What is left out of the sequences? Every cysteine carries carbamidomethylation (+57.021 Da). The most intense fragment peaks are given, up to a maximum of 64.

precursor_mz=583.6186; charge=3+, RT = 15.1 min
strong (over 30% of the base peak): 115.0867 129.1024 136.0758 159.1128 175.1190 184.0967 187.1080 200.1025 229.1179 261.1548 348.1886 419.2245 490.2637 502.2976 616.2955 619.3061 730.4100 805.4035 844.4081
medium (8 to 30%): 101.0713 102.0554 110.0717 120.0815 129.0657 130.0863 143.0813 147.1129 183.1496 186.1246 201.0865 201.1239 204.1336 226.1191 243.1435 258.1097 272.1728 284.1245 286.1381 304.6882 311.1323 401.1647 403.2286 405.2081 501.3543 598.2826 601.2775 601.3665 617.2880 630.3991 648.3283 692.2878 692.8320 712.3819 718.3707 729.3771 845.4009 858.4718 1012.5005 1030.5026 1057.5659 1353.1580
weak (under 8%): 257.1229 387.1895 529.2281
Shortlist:
- AAGAEEYAQQEVVK[Succinyl]R	confident, 99%
Modifications: succinylation on K14; Monoisotopic mass: 1747.8377 Da; Precursor error: -2.1 ppm; Share of listed intensity explained: 28%; Bonds covered: 10 of 14; Residues the ladder does not order: A4-E6, A8-Q9
What each peak is: 101.0713 [Q immonium]; 102.0554 [E immonium]; 115.0867 [a2]; 136.0758 [Y immonium]; 143.0813 [b2]; 175.1190 [y1]; 200.1025 [b3]; 258.1097 [internal GAE]; 403.2286 [y2]; 502.2976 [y3]; 529.2281 [b6]; 601.3665 [y4]; 692.2878 [b7]; 730.4100 [y5]; 858.4718 [y6]; 1057.5659 [y8]

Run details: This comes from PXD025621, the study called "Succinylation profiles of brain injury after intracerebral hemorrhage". The sample was sourced from Mus musculus. The study asks how lysine succinylation of brain proteins changes after intracerebral hemorrhage in mice. Hemorrhage was induced by collagenase injection into the left striatum, with saline-injected sham controls. Brain tissue was taken 3 days later for label-free quantitative succinylproteomics, with three biological replicates per group. The sample: strain: C57BL/6; material: brain tissue; treatment: sham (saline injection); time: 3 days after surgery; extract: succinyllysine-enriched peptides. Digestion: trypsin. Fragmentation: HCD; instrument: Q Exactive HF.